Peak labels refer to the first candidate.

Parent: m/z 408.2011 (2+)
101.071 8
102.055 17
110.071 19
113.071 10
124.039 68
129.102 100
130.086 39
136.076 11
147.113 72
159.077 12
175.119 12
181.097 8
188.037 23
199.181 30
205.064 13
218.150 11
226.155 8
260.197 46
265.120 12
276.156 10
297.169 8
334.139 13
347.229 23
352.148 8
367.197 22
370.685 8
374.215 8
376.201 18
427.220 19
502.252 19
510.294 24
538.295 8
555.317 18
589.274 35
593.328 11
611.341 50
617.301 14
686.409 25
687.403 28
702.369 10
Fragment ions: y1 +K 147.113; y2 +I 260.197; y3 +S 347.229; y4 +Y 510.294; y5 +T 611.341; b2 +GM(ox) 205.064; y1-H2O 129.102; y1-NH3 130.086; y5-H2O 593.328; y5-H2O²⁺ 297.169; y6-H2O²⁺ 370.685; prec-CH4SO²⁺ 376.201; internal TYS-H2O 334.139; internal TYS 352.148; Y immonium 136.076
Best hit: GM(ox)TYSIK [99%]
Modified residues: oxidation on M2
Monoisotopic mass: 814.3895 Da
Matched intensity: 49%
Cleavages seen: 5 of 6
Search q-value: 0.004
Precursor neutral mass: 814.388 Da

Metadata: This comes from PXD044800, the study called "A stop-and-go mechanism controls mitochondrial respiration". The biological material was derived from Saccharomyces cerevisiae. Recorded for this sample: material: mitochondria. Cleaved with trypsin. The mass spectrometer was Orbitrap Exploris 480.